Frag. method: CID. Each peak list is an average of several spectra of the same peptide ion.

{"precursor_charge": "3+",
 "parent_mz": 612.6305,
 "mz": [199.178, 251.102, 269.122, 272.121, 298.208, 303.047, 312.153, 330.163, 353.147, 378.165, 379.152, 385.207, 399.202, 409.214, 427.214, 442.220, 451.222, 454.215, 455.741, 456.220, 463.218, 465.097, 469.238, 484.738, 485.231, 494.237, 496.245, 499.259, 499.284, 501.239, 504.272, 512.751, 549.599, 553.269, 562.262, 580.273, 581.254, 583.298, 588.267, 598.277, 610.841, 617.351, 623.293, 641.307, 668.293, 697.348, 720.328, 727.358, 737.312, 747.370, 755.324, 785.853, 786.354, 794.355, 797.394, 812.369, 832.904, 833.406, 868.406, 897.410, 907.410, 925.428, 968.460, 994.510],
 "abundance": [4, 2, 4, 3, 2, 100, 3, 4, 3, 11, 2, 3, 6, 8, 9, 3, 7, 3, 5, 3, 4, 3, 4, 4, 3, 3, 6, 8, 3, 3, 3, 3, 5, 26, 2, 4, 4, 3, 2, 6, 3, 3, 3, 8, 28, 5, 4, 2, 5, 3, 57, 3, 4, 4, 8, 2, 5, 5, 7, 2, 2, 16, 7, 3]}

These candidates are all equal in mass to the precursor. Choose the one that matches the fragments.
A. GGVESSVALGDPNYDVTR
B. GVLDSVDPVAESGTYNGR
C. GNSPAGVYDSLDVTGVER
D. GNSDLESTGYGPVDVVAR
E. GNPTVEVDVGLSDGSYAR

Answer: E
For the b and y ions, the match counts are 1 for A, 1 for B, 2 for C, 2 for D and 17 for E.

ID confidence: secure
Explained peaks: 755.324 is y7, 668.293 is y6, 553.269 is y5, 925.428 is y9, 378.165 is y7(2+), 427.214 is int PTVE, 641.307 is int PTVEVD, 409.214 is y3, 968.460 is b10, 868.406 is y8, 451.222 is b5-18, 496.245 is y4, 598.277 is b6, 833.406 is y16(2+)+i, 737.312 is y7-18, 697.348 is b7, 832.904 is y16(2+), 463.218 is y9(2+), 794.355 is b8-18, 330.163 is int TVE, 581.254 is b6-17, 269.122 is b3, 469.238 is b5, 454.215 is y9-18(2+), 512.751 is y10(2+), 312.153 is int TVE-18, 272.121 is int DVG, 385.207 is int DVGL, 812.369 is b8, 251.102 is int SY, 379.152 is int GSYA, 907.410 is y9-18